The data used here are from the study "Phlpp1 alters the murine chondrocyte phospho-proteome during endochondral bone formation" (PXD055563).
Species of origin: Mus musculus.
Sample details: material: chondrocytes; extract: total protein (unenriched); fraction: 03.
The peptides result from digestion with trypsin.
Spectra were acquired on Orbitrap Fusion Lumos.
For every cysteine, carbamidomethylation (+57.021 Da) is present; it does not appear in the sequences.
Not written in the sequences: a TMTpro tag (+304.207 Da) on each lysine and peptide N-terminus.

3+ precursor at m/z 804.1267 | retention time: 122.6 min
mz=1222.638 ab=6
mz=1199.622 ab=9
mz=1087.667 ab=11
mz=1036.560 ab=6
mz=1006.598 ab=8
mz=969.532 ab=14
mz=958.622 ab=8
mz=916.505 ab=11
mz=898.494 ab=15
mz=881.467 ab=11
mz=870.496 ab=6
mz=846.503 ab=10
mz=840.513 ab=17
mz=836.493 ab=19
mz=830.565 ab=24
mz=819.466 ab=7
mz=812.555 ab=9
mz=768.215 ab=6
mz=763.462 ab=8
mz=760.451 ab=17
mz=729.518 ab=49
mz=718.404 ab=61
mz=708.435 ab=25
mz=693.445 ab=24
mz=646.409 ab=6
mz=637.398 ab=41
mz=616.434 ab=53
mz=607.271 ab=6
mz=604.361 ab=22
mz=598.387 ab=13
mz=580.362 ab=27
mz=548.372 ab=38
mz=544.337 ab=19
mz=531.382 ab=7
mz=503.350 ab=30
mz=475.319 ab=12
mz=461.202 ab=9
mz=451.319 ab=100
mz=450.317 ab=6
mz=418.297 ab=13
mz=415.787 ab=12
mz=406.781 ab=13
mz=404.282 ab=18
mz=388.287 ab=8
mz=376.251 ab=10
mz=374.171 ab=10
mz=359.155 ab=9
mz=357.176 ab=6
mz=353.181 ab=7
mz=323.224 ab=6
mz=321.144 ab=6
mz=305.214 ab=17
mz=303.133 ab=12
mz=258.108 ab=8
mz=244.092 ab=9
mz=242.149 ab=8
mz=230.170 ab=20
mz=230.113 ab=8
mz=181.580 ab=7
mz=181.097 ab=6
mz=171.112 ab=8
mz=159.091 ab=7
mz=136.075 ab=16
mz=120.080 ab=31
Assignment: VVLLTQEMDAGIQAWK
ID confidence: 0.99
Modifications: only the fixed ones
Mass error: -0.2 ppm
Explained intensity: 44%
Cleavages seen: 12 of 15
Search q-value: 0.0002
From protein: Large ribosomal subunit protein mL52 (Mrpl52, Q9D0Y8)
Precursor neutral mass: 2409.358 Da
Residues whose order the peaks leave open: M8-A10, G11-I12
Assignments: imm(W) 159.091, AGI internal 242.149, DAG internal 244.092, intact tag 305.214, DAGI internal 357.176, TQE internal 359.155, b1 404.282, y1 451.319, b2 503.350, b3 616.434, y2 637.398, y3 708.435, b4 729.518, b5-H2O 812.555, y4-NH3 819.466, b5 830.565, y4 836.493, b6 958.622, y6 1006.598, b7 1087.667